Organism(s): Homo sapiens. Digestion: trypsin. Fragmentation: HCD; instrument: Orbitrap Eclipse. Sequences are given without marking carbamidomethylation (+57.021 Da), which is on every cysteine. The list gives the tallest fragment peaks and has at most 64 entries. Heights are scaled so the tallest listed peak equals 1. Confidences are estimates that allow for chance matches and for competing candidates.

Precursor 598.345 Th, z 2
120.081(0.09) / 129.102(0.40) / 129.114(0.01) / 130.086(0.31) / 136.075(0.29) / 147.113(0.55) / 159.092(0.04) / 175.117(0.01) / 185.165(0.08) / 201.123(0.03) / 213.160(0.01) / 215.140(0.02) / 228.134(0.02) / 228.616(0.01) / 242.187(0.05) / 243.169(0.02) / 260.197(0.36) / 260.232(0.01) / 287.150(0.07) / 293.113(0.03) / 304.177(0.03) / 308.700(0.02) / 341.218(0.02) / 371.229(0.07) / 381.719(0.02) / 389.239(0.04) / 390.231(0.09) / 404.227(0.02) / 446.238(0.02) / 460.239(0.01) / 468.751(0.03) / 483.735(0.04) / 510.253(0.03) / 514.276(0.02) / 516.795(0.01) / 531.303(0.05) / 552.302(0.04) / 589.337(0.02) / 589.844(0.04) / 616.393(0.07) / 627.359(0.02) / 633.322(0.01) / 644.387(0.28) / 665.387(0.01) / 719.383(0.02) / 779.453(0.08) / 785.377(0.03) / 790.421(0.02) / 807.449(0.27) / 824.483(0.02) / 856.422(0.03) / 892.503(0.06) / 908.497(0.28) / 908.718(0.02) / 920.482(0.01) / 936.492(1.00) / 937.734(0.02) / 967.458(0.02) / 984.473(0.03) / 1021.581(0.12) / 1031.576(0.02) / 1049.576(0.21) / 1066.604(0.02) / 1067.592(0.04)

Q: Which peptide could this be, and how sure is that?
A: {"FRLNLYELK": "confident"}

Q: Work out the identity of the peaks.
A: F immonium (120.081), y1-H2O (129.102), R immonium (129.114), y1-NH3 (130.086), Y immonium (136.075), y1 (147.113), int LN (228.134), y2-H2O (242.187), y2-NH3 (243.169), y2 (260.197), b2-NH3 (287.150), int YE (293.113), b2 (304.177), y3-H2O (371.229), y3 (389.239), b6²⁺ (404.227), b7-NH3²⁺ (460.239), b7²⁺ (468.751), b4-NH3 (514.276), b4 (531.303), y4 (552.302), precursor-H2O²⁺ (589.337), a5 (616.393), b5-NH3 (627.359), b5 (644.387), y5 (665.387), a6 (779.453), b6-NH3 (790.421), b6 (807.449), a7 (908.497), b7 (936.492), a8 (1021.581), b8 (1049.576)
Looks chimeric with: LVQAFQFTDK, charge 2, m/z 598.82; its peaks: b2 (213.160), b3 (341.218), y4 (510.253), y6 (785.377), y7 (856.422), y8 (984.473)